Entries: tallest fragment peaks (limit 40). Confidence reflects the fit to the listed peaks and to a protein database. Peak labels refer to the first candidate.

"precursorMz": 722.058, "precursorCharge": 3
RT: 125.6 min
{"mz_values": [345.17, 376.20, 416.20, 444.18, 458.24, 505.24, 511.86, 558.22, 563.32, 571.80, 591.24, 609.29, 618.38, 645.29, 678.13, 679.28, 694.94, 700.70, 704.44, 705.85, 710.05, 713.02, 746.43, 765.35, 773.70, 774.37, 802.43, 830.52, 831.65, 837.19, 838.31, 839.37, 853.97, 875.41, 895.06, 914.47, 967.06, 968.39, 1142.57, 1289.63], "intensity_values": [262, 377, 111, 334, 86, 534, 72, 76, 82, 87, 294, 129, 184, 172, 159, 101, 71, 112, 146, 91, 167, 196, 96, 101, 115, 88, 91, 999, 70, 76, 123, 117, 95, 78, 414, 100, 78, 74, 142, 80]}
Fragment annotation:
  376.20 y1
  416.20 a2
  444.18 b2
  505.24 y2
  511.86 y6^2+
  558.22 b3
  571.80 b8^2+
  618.38 y3
  645.29 b9^2+
  710.05 b10^2+
  746.43 y4
  765.35 b11-H2O^2+ or b11-NH3^2+
  773.70 b11^2+
  830.52 b12^2+
  875.41 y5
  895.06 b13^2+
  914.47 b6
  1142.57 b8
  1289.63 b9
Ranked matches:
- [TMT6plex]-LTNENLDLM[Oxidation]EQLEK[TMT6plex] | 99%
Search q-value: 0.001 | Protein match: Unconventional myosin-Va (MYO5A, Q9Y4I1) | Position in protein: 1408-1421 | Observed mass: 2163.152 Da | Stretches of unproven order: L1-T2, E4-L6, D7-L8

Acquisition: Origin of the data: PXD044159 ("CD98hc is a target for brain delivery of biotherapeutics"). The sample is from Homo sapiens. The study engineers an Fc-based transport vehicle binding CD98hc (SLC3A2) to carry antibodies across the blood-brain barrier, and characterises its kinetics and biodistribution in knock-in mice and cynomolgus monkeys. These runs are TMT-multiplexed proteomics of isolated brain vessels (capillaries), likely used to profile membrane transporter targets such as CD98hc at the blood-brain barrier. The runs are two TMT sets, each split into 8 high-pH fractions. Proteolysis was carried out with trypsin. MS/MS on Orbitrap Fusion, fragmentation by CID. Expect fragment mass errors of up to 0.5 m/z.